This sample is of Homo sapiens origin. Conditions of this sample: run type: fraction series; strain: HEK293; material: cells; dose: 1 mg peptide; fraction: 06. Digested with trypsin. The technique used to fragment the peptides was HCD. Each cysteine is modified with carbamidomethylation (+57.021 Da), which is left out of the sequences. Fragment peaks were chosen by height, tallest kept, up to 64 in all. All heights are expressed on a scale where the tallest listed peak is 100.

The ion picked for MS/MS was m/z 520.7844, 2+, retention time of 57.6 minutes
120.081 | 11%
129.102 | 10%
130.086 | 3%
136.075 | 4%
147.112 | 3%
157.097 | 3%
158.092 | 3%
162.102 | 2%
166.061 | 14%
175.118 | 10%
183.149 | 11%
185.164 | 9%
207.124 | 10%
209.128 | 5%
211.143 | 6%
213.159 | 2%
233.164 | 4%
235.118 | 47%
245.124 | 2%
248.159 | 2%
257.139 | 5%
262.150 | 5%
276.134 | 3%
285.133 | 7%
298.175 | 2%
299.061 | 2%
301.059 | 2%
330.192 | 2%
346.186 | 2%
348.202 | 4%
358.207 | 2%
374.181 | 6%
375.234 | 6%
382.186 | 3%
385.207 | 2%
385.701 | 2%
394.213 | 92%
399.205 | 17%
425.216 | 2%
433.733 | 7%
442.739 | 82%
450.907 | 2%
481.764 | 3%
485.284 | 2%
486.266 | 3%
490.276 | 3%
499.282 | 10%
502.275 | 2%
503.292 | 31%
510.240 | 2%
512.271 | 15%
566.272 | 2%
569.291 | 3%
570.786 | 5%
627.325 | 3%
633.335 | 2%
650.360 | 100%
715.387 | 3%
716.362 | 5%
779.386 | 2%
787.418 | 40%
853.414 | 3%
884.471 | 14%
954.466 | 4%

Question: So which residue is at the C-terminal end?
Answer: R (arginine).

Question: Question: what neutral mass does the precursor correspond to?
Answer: (m/z − 1.00728) × 2 = 1039.554 Da.

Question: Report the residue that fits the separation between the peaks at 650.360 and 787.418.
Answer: gap=137.058; residue=histidine (H); residue mass=137.059

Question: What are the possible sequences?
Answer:
- [+43.0058]-LPHFQLSR	99%

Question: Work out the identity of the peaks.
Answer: y5 at 650.36; y6^2+ at 394.21; y7^2+ at 442.74; PH internal at 235.12; y6 at 787.42; y4 at 503.29; parent-NH3^2+ at 512.27; y7 at 884.47; imm F at 120.08; a1 at 129.10; y1 at 175.12; PH-CO internal at 207.12; HF internal at 285.13; b7^2+ at 433.73; y3 at 375.23; HF-CO internal at 257.14; y2 at 262.15; FQ internal at 276.13; PHF internal at 382.19; b1 at 157.10; y1-NH3 at 158.09; y4-NH3 at 486.27; b7-NH3^2+ at 425.22; y4-H2O at 485.28; y6-H2O^2+ at 385.21; y3-NH3 at 358.21; y2-NH3 at 245.12; PHFQ internal at 510.24; y5-NH3 at 633.34; y6-NH3^2+ at 385.70

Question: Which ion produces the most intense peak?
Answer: Peak m/z 650.360 -> y5: the last 5 residues (FQLSR), charge 1+.